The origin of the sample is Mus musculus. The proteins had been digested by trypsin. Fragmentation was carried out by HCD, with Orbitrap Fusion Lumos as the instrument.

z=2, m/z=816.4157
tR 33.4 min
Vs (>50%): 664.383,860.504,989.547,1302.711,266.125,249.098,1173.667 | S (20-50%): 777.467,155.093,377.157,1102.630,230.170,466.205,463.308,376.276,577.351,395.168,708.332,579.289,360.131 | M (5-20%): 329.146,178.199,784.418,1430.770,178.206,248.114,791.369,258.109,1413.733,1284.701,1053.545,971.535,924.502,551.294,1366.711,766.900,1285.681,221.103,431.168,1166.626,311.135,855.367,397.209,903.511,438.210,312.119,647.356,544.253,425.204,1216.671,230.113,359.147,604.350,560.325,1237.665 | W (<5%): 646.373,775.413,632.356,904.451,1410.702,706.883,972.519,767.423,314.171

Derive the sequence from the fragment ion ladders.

Precursor record: m/z 816.4157 | charge 2+ | neutral mass 1630.817 Da.

y-ion series, C-terminus onward, starting at 19.018 (water plus a proton):
y1 376.276: +357.258 = K(+229.16)
y2 463.308: +87.032 = S
y3 577.351: +114.043 = N
y4 664.383: +87.032 = S
y5 777.467: +113.084 = L/I
y6 924.502: +147.035 = M(+15.99)
y7 1053.545: +129.043 = E
y8 1166.626: +113.081 = L/I
y9 1237.665: +71.039 = A
y10 1366.711: +129.046 = E
MH+ - last y ion: 265.11 = maybe H + Q; order not shown

Reading from the N-terminal end, the b series starts at a proton (1.007):
b2 266.125: +265.118 = maybe H + Q; order not shown
b3 395.168: +129.043 = E
b4 466.205: +71.037 = A
b5 579.289: +113.084 = L/I
b6 708.332: +129.043 = E
b7 855.367: +147.035 = M(+15.99)

The steps fix [265.118 Da]EALEM[Oxidation]LSNSK[TMT6plex], where a mass stands for residues that they leave open. Leu and Ile weigh the same, so both are written L.

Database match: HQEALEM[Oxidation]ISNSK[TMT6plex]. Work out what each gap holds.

HQ accounts for the 265.118 gap (calc. 265.117).
Whole peptide: calculated 1630.819 Da, measured 1630.817.

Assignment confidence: firm
Identified fragments: 664.383 (y4); 860.504 (y6-64); 989.547 (y7-64); 1302.711 (y10-64); 266.125 (b2); 249.098 (b2-17); 1173.667 (y9-64); 777.467 (y5); 377.157 (b3-18); 1102.630 (y8-64); 230.170 (whole tag); 466.205 (b4); 463.308 (y2); 376.276 (y1); 577.351 (y3); 395.168 (b3); 708.332 (b6); 579.289 (b5); 329.146 (internal QEA); 784.418 (precursor-64(2+)); 1430.770 (y11-64); 248.114 (b2-18); 791.369 (b7-64); 258.109 (internal QE); 1053.545 (y7); 924.502 (y6); 551.294 (a5); 1366.711 (y10); 1166.626 (y8); 311.135 (internal QEA-18); 855.367 (b7); 438.210 (a4); 647.356 (y4-17); 230.113 (internal QE-28); 560.325 (y3-17); 1237.665 (y9); 646.373 (y4-18); 904.451 (b8-64); 314.171 (internal EAL)